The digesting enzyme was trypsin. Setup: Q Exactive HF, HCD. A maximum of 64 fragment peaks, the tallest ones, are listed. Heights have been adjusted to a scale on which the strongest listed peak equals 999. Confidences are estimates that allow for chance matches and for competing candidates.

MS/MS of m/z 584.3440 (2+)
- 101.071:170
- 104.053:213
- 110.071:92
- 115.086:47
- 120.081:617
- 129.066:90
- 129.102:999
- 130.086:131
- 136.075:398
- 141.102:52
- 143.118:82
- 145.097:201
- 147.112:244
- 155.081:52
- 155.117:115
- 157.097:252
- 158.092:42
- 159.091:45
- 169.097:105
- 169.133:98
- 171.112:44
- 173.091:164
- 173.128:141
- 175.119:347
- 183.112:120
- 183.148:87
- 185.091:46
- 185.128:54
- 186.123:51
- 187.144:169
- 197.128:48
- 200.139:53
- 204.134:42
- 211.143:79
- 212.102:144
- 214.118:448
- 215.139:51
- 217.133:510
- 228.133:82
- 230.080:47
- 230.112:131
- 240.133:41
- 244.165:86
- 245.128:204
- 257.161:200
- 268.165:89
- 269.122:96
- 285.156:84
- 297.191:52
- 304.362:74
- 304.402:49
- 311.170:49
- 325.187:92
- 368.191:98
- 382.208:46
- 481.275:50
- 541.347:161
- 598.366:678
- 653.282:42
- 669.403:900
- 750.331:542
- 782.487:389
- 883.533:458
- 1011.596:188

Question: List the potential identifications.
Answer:
1) GVGATIAGPLGVR (99%)

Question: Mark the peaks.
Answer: int. GA-CO = 101.07; int. GA = 129.07; a2 = 129.10; int. LG-CO = 143.12; int. AT-CO = 145.10; int. GP = 155.08; b2 = 157.10; y1-NH3 = 158.09; int. LG = 171.11; int. AT = 173.09; y1 = 175.12; int. PL-CO = 183.15; int. IA = 185.13; a3 = 186.12; int. TI-CO = 187.14; int. TI-H2O = 197.13; int. PL = 211.14; int. GAT-H2O = 212.10; b3 = 214.12; int. TI = 215.14; int. VGA = 228.13; int. GAT = 230.11; y2-NH3 = 257.16; int. GPL = 268.17; b4 = 285.16; int. GPLG = 325.19; b5-H2O = 368.19; b6-H2O = 481.28; y5 = 541.35; y6 = 598.37; y7 = 669.40; y8 = 782.49; y9 = 883.53; y11 = 1011.60